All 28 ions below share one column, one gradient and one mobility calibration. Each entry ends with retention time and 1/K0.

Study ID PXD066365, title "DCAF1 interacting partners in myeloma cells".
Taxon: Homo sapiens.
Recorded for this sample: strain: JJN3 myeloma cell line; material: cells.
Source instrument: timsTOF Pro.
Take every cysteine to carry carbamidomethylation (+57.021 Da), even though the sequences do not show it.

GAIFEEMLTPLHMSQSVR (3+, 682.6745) RT 99.1 min; 1/K0 = 0.851
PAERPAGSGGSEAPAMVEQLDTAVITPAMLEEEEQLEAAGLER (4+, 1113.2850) RT 110.9 min; 1/K0 = 1.165
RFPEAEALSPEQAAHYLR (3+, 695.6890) RT 78.4 min; 1/K0 = 0.972
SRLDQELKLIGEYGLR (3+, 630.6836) RT 91.6 min; 1/K0 = 0.894
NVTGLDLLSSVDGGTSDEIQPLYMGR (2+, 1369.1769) RT 108.0 min; 1/K0 = 1.339
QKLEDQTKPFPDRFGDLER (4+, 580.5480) RT 62.8 min; 1/K0 = 0.856
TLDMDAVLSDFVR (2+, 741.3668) RT 107.9 min; 1/K0 = 1.007
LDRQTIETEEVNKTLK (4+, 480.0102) RT 50.6 min; 1/K0 = 0.792
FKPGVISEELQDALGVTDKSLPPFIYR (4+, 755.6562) RT 109.0 min; 1/K0 = 0.928
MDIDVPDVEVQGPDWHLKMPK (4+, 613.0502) RT 94.7 min; 1/K0 = 0.862
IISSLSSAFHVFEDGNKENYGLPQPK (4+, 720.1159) RT 95.2 min; 1/K0 = 0.920
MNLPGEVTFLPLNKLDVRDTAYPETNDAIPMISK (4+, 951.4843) RT 105.4 min; 1/K0 = 0.971
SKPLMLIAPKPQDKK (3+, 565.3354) RT 40.5 min; 1/K0 = 0.848
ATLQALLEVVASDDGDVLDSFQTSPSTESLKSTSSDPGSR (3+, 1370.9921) RT 114.2 min; 1/K0 = 1.243
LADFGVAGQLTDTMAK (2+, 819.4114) RT 88.7 min; 1/K0 = 1.046
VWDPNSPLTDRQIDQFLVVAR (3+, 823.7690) RT 101.1 min; 1/K0 = 0.957
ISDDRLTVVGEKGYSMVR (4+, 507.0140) RT 66.3 min; 1/K0 = 0.820
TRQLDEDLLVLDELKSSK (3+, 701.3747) RT 87.6 min; 1/K0 = 0.944
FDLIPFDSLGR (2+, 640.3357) RT 103.7 min; 1/K0 = 0.923
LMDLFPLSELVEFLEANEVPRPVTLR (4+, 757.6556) RT 118.9 min; 1/K0 = 0.971
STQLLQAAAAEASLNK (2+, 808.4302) RT 79.3 min; 1/K0 = 1.041
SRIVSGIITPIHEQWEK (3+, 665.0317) RT 71.1 min; 1/K0 = 0.866
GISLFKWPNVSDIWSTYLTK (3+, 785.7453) RT 112.4 min; 1/K0 = 0.907
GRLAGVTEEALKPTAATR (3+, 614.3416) RT 51.2 min; 1/K0 = 0.863
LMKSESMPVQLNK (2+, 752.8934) RT 52.6 min; 1/K0 = 1.025
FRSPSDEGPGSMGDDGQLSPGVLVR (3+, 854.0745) RT 79.0 min; 1/K0 = 0.924
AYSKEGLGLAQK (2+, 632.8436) RT 38.6 min; 1/K0 = 0.937
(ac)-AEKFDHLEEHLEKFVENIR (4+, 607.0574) RT 100.3 min; 1/K0 = 0.886